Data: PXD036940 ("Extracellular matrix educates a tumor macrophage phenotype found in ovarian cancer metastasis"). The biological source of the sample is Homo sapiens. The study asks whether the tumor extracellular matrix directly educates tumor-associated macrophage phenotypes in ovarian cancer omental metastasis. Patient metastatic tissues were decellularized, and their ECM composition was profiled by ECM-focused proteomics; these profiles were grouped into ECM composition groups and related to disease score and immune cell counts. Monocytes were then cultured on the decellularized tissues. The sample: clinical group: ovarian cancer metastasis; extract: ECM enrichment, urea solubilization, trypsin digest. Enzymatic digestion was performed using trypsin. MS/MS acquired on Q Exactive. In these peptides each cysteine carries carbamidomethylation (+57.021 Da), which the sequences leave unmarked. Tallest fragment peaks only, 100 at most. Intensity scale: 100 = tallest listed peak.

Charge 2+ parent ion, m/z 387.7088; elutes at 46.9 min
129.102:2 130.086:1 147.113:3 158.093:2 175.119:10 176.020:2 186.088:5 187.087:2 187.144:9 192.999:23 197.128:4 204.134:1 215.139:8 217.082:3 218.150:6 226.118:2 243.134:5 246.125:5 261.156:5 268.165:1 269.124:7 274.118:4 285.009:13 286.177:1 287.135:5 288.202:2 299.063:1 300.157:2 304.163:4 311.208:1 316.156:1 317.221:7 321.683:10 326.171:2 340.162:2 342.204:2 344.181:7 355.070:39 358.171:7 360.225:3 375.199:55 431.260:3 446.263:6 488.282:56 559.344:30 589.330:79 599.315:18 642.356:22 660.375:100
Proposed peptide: QGTLAER (98%)
Modifications: none; Formula: C31H55N11O12; Error: -0.2 ppm; Explained intensity: 40%; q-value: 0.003; Observed mass: 773.403 Da; Peptide ends: one end was not made by the enzyme; Order not fixed by the main ion series: Q1-G2
Matched peaks: y5+ at 589.330; y4+ at 488.282; y3+ at 375.199; y1+ at 175.119; b3-H2O+ at 269.124; y3-NH3+ at 358.171; b3+ at 287.135; b2+ at 186.088; y2+ at 304.163; a2+ at 158.093; int TLA-H2O at 268.165; int TLA at 286.177